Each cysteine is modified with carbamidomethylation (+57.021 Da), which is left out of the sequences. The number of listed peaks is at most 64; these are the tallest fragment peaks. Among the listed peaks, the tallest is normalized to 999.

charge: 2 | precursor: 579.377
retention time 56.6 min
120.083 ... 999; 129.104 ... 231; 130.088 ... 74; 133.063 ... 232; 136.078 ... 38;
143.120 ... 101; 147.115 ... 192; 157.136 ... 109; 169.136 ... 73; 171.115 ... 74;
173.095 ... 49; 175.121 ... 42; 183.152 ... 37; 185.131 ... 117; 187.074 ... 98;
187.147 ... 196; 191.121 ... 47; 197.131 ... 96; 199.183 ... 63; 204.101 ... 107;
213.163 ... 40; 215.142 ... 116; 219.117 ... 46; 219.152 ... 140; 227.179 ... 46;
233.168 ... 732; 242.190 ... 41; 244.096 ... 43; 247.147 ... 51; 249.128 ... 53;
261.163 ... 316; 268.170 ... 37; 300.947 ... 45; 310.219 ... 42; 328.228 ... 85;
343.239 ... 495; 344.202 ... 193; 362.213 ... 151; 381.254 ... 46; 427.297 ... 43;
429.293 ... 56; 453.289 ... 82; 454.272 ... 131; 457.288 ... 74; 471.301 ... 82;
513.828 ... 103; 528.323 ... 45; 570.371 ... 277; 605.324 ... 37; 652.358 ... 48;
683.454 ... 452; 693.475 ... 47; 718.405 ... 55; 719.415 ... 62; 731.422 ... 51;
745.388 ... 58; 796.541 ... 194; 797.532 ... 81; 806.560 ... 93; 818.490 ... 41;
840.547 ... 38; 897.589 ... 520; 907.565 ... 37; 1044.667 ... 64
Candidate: LFTILVQPVK [secure]
Formula: C57H96N12O13 | Monoisotopic mass: 1156.7220 Da | Intensity explained: 73% | Bonds covered: 8 of 9 | Observed mass: 1156.739 Da
Explained peaks:
120.083 ... 999 imm(F); 129.104 ... 231 y1-H2O; 130.088 ... 74 y1-NH3; 133.063 ... 232 none; 136.078 ... 38 none;
143.120 ... 101 none; 147.115 ... 192 y1; 157.136 ... 109 none; 169.136 ... 73 PV-CO internal; 171.115 ... 74 none;
173.095 ... 49 none; 175.121 ... 42 none; 183.152 ... 37 none; 185.131 ... 117 none; 187.074 ... 98 none;
187.147 ... 196 TI-CO internal; 191.121 ... 47 none; 197.131 ... 96 PV internal; 199.183 ... 63 IL-CO internal; 204.101 ... 107 none;
213.163 ... 40 LV internal; 215.142 ... 116 TI internal; 219.117 ... 46 none; 219.152 ... 140 none; 227.179 ... 46 IL internal;
233.168 ... 732 a2; 242.190 ... 41 none; 244.096 ... 43 none; 247.147 ... 51 none; 249.128 ... 53 FT internal;
261.163 ... 316 b2; 268.170 ... 37 none; 300.947 ... 45 none; 310.219 ... 42 TIL-H2O internal; 328.228 ... 85 TIL internal;
343.239 ... 495 y3; 344.202 ... 193 b3-H2O; 362.213 ... 151 b3; 381.254 ... 46 none; 427.297 ... 43 TILV internal;
429.293 ... 56 none; 453.289 ... 82 y4-H2O; 454.272 ... 131 y4-NH3; 457.288 ... 74 b4-H2O; 471.301 ... 82 y4;
513.828 ... 103 y9-H2O++; 528.323 ... 45 none; 570.371 ... 277 y5; 605.324 ... 37 none; 652.358 ... 48 none;
683.454 ... 452 y6; 693.475 ... 47 none; 718.405 ... 55 none; 719.415 ... 62 none; 731.422 ... 51 none;
745.388 ... 58 none; 796.541 ... 194 y7; 797.532 ... 81 none; 806.560 ... 93 none; 818.490 ... 41 none;
840.547 ... 38 none; 897.589 ... 520 y8; 907.565 ... 37 none; 1044.667 ... 64 y9

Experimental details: Sample conditions: material: bacterial cells; medium: meat simulation medium; time: exponential growth phase. The protein sample was treated with trypsin for digestion. Run on Q Exactive HF-X, fragmented with HCD.